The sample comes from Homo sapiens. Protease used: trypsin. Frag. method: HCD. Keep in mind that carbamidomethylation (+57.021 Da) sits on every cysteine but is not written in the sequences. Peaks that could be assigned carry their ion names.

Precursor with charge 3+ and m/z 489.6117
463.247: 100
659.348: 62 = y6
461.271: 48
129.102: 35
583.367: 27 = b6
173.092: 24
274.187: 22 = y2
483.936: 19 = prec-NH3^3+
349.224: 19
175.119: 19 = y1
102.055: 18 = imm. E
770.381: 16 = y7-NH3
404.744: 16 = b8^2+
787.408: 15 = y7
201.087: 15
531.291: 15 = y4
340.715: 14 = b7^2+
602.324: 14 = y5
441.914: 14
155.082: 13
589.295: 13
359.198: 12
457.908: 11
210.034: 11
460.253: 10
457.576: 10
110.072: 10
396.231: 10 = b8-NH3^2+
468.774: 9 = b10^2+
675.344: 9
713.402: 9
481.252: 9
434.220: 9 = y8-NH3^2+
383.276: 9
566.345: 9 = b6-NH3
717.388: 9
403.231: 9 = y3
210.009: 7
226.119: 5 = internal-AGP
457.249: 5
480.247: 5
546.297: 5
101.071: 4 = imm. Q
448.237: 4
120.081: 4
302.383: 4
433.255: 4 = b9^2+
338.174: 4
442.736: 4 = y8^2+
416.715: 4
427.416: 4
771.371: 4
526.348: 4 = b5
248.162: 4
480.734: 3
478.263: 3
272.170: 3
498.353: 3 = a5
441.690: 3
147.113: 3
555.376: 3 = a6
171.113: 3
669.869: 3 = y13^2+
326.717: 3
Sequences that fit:
- KRLGAGPQGAQEVR 99%
Elemental formula: C61H107N23O19 | Theoretical neutral mass: 1465.8114 Da | Bonds covered: 10 of 13 | Taxon: Homo sapiens | Neutral mass: 1465.813 Da | Order not shown by the fragments: R2-A5